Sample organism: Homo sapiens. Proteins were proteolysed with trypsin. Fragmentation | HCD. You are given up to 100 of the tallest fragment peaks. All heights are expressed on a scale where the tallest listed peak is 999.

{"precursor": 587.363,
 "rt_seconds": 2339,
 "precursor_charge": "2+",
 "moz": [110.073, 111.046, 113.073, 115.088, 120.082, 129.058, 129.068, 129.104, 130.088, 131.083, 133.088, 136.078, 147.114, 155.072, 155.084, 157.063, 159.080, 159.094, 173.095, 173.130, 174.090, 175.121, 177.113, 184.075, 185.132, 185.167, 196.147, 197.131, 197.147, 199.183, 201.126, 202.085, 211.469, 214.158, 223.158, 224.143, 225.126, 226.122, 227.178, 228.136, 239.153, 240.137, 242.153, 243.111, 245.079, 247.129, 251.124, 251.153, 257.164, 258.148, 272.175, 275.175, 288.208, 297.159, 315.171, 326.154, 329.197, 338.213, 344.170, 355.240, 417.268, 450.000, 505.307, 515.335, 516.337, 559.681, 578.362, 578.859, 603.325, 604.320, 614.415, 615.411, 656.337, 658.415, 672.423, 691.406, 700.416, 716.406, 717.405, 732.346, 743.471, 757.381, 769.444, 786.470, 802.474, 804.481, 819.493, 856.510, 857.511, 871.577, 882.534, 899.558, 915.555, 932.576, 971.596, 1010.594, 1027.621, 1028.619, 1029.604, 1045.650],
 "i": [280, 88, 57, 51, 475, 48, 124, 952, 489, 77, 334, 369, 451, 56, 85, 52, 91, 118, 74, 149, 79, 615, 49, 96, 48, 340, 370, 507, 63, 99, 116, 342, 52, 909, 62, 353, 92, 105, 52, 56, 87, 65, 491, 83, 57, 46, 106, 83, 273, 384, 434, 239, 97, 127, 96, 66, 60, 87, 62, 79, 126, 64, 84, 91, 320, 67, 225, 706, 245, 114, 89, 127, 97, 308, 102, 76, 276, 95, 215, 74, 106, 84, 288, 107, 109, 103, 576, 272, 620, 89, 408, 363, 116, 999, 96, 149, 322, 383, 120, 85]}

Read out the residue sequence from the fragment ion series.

The neutral mass is 1172.711 Da for the 2+ precursor at m/z 587.363.

Take water plus a proton (19.018) as the start and read the y series from the C-terminus:
y1 147.114: +128.096 = K
y2 275.175: +128.061 = Q
y? 672.423: +397.248 = a stretch that the mass alone does not identify
y? 819.493: +147.070 = F
y? 932.576: +113.083 = L/I
From: last y ion; to: whole peptide (MH+); difference: 241.14 = a mass that would fit L/I + Q

b series (read from the N-terminus; start 1.007, a proton):
b2 242.153: +241.146 = a mass that would fit L/I + Q
b3 355.240: +113.087 = L/I
b5 658.415: +303.175 = a mass that would fit F + R
b6 786.470: +128.055 = Q
b7 899.558: +113.088 = L/I
b8 1027.621: +128.063 = Q
Interval from the last b ion to the full peptide (MH+ less H2O): 128.09 = K

Given the precursor mass, the b ion at 658.415 and the y ion at 672.423 break bonds that are 156.11 apart: R

Combined: {241.146}LFRQLQK. These steps give only the mass of each gap. L stands for leucine or isoleucine, which have the same mass.

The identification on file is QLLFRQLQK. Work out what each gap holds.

241.146 Da is QL, whose residues add up to 241.143.
Calculated mass 1172.703 Da; observed 1172.711 Da.

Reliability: 99%
Peak assignments:
mz,ion
120.08,imm F
129.10,y1-H2O
130.09,y1-NH3
147.11,y1
199.18,int. LL-CO
214.16,a2
224.14,b2-H2O
225.13,b2-NH3
227.18,int. LL
242.15,b2
257.16,y2-H2O
258.15,y2-NH3
275.18,y2
338.21,b3-NH3
355.24,b3
417.27,int. LFR
505.31,b8-H2O^2
578.36,precursor-H2O^2
578.86,precursor-NH3^2
658.42,b5
672.42,y5
769.44,b6-NH3
786.47,b6
802.47,y6-NH3
819.49,y6
882.53,b7-NH3
899.56,b7
915.56,y7-NH3
932.58,y7
1010.59,b8-NH3
1027.62,b8
1028.62,b8+i